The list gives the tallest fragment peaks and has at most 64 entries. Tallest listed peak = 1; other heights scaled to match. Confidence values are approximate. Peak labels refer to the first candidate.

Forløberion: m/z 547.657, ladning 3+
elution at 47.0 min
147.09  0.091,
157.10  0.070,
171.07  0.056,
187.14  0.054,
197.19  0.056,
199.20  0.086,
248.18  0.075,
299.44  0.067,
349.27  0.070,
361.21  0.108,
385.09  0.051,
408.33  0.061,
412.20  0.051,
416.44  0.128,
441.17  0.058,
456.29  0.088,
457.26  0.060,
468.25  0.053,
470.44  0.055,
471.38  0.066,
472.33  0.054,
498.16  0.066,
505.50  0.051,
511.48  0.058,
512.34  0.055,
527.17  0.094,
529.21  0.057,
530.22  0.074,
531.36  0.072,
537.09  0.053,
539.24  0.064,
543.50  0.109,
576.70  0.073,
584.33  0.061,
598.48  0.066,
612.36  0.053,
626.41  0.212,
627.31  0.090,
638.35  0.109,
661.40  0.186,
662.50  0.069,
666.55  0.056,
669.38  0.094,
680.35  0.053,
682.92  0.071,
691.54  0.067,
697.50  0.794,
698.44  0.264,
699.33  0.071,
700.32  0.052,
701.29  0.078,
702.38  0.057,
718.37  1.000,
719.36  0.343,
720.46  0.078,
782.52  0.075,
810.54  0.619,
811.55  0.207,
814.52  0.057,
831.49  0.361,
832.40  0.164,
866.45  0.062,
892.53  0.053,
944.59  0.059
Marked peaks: 147.09 is y1; 248.18 is y2; 361.21 is y3; 661.40 is y6; 718.37 is y7; 831.49 is y8; 416.44 is y8^2; 944.59 is y9; 470.44 is b4; 626.41 is b6; 349.27 is b7^2; 810.54 is b8; 669.38 is a7; 697.50 is b14^2 or b7; 627.31 is b6 M+1; 662.50 is y6 M+1; 719.36 is y7 M+1; 811.55 is b8 M+1; 832.40 is y8 M+1
Best candidate: KIIDGVAILGNGELTK, very high, 99%
Chemical formula: C73H129N19O23; Monoisotopic mass: 1639.9509 Da; Protein: Large ribosomal subunit protein uL15 (rplO, B8I7Z8); Position in protein: 105-120; Organism: Ruminiclostridium cellulolyticum; Residues the ladder does not order: K1-D4, G5-V6, N11-E13

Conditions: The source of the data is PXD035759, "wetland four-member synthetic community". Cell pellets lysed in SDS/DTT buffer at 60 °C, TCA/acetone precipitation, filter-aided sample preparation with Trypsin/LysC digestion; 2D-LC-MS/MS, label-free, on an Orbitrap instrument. Sample conditions: organism: Ruminiclostridium cellulolyticum + Desulfovibrio vulgaris + Methanospirillum hungatei + Methanosaeta concilii; strain: H10 + Hildenborough + JF-1 + GP6; material: cells (quad-culture cell pellet); medium: modified VM medium with 10 g/L cellulose. Proteins were subjected to digestion with trypsin. The fragmentation method was HCD, and the measurements were made on LTQ Orbitrap Elite. MS2 resolution: low (0.5 m/z tolerance).